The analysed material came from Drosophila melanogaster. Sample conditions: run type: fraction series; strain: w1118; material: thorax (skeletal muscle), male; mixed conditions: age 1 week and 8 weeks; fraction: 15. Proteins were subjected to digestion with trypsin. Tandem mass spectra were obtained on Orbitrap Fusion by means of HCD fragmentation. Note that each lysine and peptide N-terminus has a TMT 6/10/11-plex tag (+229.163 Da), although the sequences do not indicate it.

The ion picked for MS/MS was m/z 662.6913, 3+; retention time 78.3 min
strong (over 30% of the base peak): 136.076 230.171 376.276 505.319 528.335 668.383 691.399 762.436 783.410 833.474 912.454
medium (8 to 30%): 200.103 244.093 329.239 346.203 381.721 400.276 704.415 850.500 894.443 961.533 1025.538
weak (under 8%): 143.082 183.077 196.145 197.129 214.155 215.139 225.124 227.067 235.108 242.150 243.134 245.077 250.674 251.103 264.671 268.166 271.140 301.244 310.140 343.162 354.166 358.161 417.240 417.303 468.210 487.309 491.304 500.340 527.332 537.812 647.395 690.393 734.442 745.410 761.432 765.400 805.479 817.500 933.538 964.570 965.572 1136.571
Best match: VAQYAAQLEDYEK
Confidence in the match: almost certain, 99%
Competing matches: nothing close
PTMs: only the fixed ones | Formula: C84[13C]8H142N18[15N]2O28 | Mass error: +0.5 ppm | Explained intensity: 85% | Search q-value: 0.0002 | Observed mass: 1985.052 Da
Matched peaks: 528.335 is b3, 691.399 is b4, 762.436 is b5, 376.276 is y1, 505.319 is y2, 136.076 is Imm-Y, 668.383 is y3, 833.474 is b6, 783.410 is y4, 912.454 is y5, 230.171 is whole tag, 961.533 is b7, 400.276 is b2, 329.239 is b1, 1025.538 is y6, 200.103 is internal AQ, 894.443 is y5-H2O, 487.309 is y2-H2O, 734.442 is a5, 500.340 is a3, 933.538 is a7, 301.244 is a1, 805.479 is a6, 215.139 is internal LE-CO, 243.134 is internal LE, 358.161 is internal LED, 245.077 is internal ED, 214.155 is internal QL-CO, 227.067 is internal ED-H2O, 225.124 is internal LE-H2O, 143.082 is internal AA, 765.400 is y4-H2O, 235.108 is internal YA, 745.410 is b5-NH3, 1136.571 is y7-NH3, 271.140 is internal AAQ, 242.150 is internal QL